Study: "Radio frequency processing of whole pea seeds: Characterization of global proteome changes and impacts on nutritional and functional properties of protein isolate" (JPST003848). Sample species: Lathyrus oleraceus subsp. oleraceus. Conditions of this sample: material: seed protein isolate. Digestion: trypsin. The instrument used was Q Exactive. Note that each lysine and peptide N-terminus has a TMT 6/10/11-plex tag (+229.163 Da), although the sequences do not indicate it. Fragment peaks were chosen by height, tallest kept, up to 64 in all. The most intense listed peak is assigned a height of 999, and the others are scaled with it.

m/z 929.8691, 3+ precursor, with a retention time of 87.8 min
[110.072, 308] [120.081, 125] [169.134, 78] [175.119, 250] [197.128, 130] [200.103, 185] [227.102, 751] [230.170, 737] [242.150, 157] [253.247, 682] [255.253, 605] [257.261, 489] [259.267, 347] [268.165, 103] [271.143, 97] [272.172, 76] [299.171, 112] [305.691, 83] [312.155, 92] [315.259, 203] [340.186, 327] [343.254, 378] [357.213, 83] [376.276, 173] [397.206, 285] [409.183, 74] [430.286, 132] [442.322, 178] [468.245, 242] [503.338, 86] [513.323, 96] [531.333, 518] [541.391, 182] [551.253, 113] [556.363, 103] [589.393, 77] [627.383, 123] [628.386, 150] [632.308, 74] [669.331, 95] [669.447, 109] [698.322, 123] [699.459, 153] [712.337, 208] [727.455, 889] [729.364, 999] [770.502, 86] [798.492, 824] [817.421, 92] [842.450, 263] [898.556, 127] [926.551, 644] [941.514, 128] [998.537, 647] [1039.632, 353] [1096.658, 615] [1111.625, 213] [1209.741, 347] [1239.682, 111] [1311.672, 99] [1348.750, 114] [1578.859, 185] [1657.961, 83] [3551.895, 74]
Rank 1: ISTPVAQLGLPELQLGVIPGGGGTQR
Confidence in the match: 99%
Modified residues: only the fixed ones
Chemical formula: C121[13C]4H212N33[15N]O37
Monoisotopic mass: 2786.5857 Da
Precursor mass error: -0.1 ppm
Source protein: Peroxisomal fatty acid beta-oxidation multifunctional protein mfp2 (KIW84_014301, A0A9D5GZ09)
Location: 125-150
Precursor neutral mass: 2786.585 Da
What each peak is: y1 (175.12), y7 (632.31), y8 (729.36), y9 (842.45), y10 (941.51), y11 (998.54), y12 (1111.63), y13 (1239.68), y16 (1578.86), b1 (343.25), b2 (430.29), b3 (531.33), b4 (628.39), b5 (727.46), b6 (798.49), b7 (926.55), b8 (1039.63), b9 (1096.66), b10 (1209.74), y8-NH3 (712.34), b3-H2O (513.32), a1 (315.26), a3 (503.34), a5 (699.46), a6 (770.50), a7 (898.56), int PV-CO (169.13), int PV (197.13), int AQ (200.10), int PE (227.10), int QL (242.15), int PVA (268.17), int VAQ (299.17), int LPE (340.19), int GLPE (397.21), int PELQ (468.25), tag ion (230.17)